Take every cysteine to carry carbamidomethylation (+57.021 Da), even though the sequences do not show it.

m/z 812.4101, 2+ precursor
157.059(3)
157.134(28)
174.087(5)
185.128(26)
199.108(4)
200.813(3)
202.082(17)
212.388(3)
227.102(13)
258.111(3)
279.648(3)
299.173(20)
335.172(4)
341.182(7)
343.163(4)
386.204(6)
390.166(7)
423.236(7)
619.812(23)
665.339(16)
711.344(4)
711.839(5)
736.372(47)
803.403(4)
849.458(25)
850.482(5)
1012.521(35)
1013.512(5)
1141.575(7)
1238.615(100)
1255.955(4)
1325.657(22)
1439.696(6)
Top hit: ALNSPEYIANQFTR, probability 99%
Modified residues: none | Theoretical neutral mass: 1622.8053 Da | Precursor error: +0.2 ppm | Intensity explained: 91% | Cleavages seen: 9 of 13 | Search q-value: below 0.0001 | Protein match: Uncharacterized zinc protease YmfH (ymfH, O31766) | Species: Bacillus subtilis | Measured neutral mass: 1622.806 Da
Annotation:
y3	423.236
y5	665.339
y6	736.372
y7	849.458
y8	1012.521
y9	1141.575
y10	1238.615
y10++	619.812
y11	1325.657
y12	1439.696
b2	185.128
b3	299.173
b4	386.204
y12-H2O++	711.344
y12-NH3++	711.839
a2	157.134
precursor-H2O++	803.403
internal NS-CO	174.087
internal PE-CO	199.108
internal NS	202.082
internal PE	227.102
internal PEY	390.166

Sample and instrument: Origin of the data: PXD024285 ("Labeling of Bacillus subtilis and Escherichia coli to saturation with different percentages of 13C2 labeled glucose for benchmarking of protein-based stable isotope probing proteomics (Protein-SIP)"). Species in the dataset: Escherichia coli and Bacillus subtilis subsp. subtilis 6051-HGW. The sample: strain: ATCC 6051; material: cells; medium: Bacillus minimal medium with glucose; treatment: glucose-2-13C labeling; dose: 0% 13C2 glucose (natural abundance). Digested with trypsin. These are HCD spectra acquired on Q Exactive Plus.